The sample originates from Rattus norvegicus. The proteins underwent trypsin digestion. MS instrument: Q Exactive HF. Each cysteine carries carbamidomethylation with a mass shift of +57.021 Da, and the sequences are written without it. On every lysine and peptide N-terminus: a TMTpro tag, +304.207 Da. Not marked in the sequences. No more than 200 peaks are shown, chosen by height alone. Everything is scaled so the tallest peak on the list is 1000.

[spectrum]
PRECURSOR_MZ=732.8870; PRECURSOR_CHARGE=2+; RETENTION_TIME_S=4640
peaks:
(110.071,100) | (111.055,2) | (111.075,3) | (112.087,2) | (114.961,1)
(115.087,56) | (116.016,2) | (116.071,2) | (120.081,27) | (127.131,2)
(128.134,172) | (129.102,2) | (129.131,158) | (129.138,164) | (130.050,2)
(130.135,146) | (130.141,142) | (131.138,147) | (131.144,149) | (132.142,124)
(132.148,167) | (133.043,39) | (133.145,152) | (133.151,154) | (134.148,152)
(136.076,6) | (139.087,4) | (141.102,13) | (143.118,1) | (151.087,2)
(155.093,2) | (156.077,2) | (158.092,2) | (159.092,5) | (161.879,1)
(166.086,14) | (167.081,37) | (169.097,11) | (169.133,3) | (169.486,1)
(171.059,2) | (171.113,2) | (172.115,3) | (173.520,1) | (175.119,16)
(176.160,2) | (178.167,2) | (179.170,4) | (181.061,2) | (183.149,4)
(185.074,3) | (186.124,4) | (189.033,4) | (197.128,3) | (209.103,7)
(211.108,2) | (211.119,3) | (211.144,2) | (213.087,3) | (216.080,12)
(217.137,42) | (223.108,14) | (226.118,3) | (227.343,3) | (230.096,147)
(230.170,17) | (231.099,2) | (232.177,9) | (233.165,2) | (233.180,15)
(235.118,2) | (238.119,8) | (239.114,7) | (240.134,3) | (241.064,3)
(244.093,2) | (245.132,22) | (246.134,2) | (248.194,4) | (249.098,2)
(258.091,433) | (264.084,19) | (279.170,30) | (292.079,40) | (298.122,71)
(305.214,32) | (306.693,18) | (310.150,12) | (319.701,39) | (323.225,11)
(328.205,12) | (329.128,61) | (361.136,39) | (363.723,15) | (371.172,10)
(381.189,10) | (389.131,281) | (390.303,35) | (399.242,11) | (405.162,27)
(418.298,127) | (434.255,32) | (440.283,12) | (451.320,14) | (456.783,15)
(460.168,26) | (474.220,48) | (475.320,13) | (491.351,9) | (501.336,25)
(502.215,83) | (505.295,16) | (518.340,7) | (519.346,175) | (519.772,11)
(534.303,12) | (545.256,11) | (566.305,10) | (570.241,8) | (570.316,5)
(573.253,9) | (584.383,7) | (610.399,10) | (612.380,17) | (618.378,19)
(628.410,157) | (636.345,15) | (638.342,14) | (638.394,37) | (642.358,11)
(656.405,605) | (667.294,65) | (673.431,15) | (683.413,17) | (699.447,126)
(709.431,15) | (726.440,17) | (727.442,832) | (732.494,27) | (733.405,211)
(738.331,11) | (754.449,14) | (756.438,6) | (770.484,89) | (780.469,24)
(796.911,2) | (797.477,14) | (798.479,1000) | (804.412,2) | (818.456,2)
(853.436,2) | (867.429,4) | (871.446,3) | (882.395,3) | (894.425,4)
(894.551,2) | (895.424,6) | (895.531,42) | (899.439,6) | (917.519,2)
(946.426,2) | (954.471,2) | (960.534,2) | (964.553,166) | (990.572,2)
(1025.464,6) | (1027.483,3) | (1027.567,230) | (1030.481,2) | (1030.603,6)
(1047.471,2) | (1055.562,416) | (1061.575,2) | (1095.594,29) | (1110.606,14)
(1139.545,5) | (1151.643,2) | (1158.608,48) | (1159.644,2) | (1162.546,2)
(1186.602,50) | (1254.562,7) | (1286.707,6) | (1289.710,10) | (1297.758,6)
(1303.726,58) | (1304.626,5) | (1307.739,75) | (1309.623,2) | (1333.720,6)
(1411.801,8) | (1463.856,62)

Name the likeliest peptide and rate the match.
#1 LTHAAPCMLF (confidence 99%)

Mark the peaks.
imm(H) at 110.071 | imm(H) isotope at 111.075 | imm(F) at 120.081 | reporter at 127.131 | reporter at 128.134 | reporter at 129.131 | reporter at 129.138 | reporter at 130.135 | reporter at 130.141 | reporter at 131.138 | reporter at 131.144 | reporter at 132.142 | reporter at 132.148 | imm(C(cam)) at 133.043 | reporter at 133.145 | reporter at 133.151 | reporter at 134.148 | int AP-CO at 141.102 | y_1 at 166.086 | int AP at 169.097 | int HA at 209.103 | int TH-CO at 211.119 | int ML-CO at 217.137 | int PC-CO at 230.096 | int PC-CO isotope at 231.099 | int TH at 239.114 | int AAP at 240.134 | int ML at 245.132 | int ML isotope at 246.134 | int PC at 258.091 | int CM-CO at 264.084 | y_2 at 279.170 | int CM at 292.079 | whole tag at 305.214 | int THA at 310.150 | int APC at 329.128 | int THAA at 381.189 | int PCM at 389.131 | a_1 at 390.303 | int CML at 405.162 | b_1 at 418.298 | int APCM at 460.168 | a_2 at 491.351 | b_2-H2O at 501.336 | int PCML at 502.215 | b_2 at 519.346 | y_4 at 570.241 | a_3 at 628.410 | b_3-H2O at 638.394 | b_3 at 656.405 | y_5 at 667.294 | a_4 at 699.447 | b_4-H2O at 709.431 | b_4 at 727.442 | y_6 at 738.331 | a_5 at 770.484 | b_5-H2O at 780.469 | b_5 at 798.479 | b_6 at 895.531 | y_8 at 946.426 | a_7 at 1027.567 | y_9 at 1047.471 | b_7 at 1055.562 | a_8 at 1158.608 | b_8 at 1186.602

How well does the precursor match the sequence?
We calculate m/z 732.8868, so the error is +0.3 ppm.

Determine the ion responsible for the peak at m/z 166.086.
The signal at m/z 166.086 corresponds to y_1, namely the last residue (F), charge 1+.

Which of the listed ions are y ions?
y1, y2, y4, y5, y6, y8 and y9.

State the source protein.
Glutaredoxin-3 (Glrx3, Q9JLZ1), residues 142 to 151.